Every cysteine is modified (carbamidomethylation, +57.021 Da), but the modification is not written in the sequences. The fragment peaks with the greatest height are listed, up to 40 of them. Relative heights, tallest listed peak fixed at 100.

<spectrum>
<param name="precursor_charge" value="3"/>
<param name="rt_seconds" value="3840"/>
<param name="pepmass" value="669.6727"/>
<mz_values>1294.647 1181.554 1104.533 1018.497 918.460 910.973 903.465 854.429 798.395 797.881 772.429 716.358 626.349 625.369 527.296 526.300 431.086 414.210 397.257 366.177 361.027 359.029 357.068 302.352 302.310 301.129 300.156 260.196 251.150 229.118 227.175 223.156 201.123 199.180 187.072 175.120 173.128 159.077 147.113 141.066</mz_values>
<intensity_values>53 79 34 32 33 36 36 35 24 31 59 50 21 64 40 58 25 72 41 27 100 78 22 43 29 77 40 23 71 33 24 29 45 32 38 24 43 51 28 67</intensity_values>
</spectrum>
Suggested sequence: ADIIYHLYDMFVEHLK, probability 99%
PTMs: none
Formula: C95H139N21O25S
Share of listed intensity explained: 71%
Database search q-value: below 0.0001
Protein: Translation initiation factor IF-2 (QR46_1956, A0A132NWH1)
Residues: 766-781
Protein's organism: Giardia duodenalis
Observed mass: 2005.996 Da
Residues whose order the peaks leave open: A1-D2
Peak identities: y1 = 147.11; a2 = 159.08; b2 = 187.07; int. II-CO = 199.18; int. DI-CO = 201.12; int. HL-CO = 223.16; int. II = 227.18; int. DI = 229.12; int. HL = 251.15; y2 = 260.20; b3 = 300.16; int. YH = 301.13; int. VEH = 366.18; y3 = 397.26; int. IYH = 414.21; y4 = 526.30; int. IIYH = 527.30; y5 = 625.37; y11^2 = 716.36; y6 = 772.43; y12^2 = 797.88; y13^2 = 854.43; y7 = 903.47; y14^2 = 910.97; y8 = 1018.50; b9 = 1104.53; y9 = 1181.55; y10 = 1294.65

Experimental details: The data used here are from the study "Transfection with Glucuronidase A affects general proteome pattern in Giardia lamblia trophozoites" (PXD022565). Source species: Giardia duodenalis assemblage B. Trophozoite pellets lysed in 8 M urea, reduced, alkylated, acetone precipitated, trypsin digested; 500 ng injected in triplicate on EASY-nLC 1000 C18 60 min gradient, Q Exactive HF, top-15 data-dependent acquisition. Experimental condition: strain: WBC6; material: trophozoites; genotype: wild type (untransfected); medium: modified TYI-S-33. Protease used: trypsin. Spectra were acquired by HCD fragmentation; the instrument was Q Exactive HF.